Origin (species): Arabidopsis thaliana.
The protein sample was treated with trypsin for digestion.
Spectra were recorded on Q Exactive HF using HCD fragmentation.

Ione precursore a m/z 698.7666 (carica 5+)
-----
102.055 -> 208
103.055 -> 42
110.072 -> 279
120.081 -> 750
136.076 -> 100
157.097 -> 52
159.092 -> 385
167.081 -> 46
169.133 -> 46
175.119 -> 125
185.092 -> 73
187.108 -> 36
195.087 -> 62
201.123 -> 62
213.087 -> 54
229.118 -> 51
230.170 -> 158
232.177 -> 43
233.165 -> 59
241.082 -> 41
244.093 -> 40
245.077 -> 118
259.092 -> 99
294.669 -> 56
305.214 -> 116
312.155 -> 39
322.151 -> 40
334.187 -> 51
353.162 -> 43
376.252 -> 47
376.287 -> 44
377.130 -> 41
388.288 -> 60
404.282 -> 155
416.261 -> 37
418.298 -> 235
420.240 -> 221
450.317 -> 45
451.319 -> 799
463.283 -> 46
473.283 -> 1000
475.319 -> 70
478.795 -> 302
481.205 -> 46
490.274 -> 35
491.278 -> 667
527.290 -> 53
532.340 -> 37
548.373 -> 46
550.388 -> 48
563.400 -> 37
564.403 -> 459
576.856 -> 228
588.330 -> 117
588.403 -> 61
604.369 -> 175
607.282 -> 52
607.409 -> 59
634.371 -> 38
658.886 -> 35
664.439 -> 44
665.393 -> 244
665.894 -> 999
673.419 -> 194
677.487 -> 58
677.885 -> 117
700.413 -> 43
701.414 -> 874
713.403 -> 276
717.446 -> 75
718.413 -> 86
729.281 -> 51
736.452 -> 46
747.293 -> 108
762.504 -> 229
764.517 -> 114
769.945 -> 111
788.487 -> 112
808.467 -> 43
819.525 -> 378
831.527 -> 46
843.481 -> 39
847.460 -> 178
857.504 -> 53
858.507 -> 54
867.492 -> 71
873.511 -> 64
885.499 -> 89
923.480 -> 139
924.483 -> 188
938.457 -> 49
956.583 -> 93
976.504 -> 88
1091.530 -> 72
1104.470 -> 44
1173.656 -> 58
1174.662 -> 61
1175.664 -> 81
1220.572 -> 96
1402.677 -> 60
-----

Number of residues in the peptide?
27 residues long.

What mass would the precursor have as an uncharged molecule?
3488.797 Da, calculated as (m/z − 1.00728) × 5.

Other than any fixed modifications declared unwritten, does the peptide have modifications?
Yes, the peptide carries a TMTpro tag on the N-terminus and a TMTpro tag on K27.

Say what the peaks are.
y1 +K[TMTpro] (451.319), y2 +L (564.403), y4 +PT (762.504), y5 +G (819.525), y6 +H (956.583), y6²⁺ (478.795), y8²⁺ +PV (576.856), y9²⁺ +D (634.371), y10²⁺ +S (677.885), y11²⁺ +A (713.403), y12²⁺ +I (769.945), y13²⁺ +F (843.481), b1 +[TMTpro]-D (420.240), b2 +A (491.278), b3 +P (588.330), b4 +L (701.414), b6 +PS (885.499), b6-H2O (867.492), a2 (463.283), a4 (673.419), a6 (857.504), PS-CO internal (157.097), PS-H2O internal (167.081), PS internal (185.092), HG internal (195.087), VE-CO internal (201.123), DP internal (213.087), VE internal (229.118), EE-H2O internal (241.082), EE internal (259.092), DPV internal (312.155), PVH internal (334.187), SSSD internal (377.130), immonium E (102.055), immonium H (110.072), immonium F (120.081), immonium W (159.092), tag ion (305.214), a6 isotope (858.507)

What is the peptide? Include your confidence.
#1 [TMTpro]-DAPLPSWSSSDVEEFIASDPVHGPTLK[TMTpro] (confidence 99%)

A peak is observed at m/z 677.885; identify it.
The peak at m/z 677.885 comes from y10²⁺, that is, the last 10 residues (SDPVHGPTLK), charge 2+.

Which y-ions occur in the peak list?
y1, y2, y4, y5, y6, y8, y9, y10, y11, y12 and y13.

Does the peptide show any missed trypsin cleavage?
None were missed.

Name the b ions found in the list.
b1, b2, b3, b4 and b6.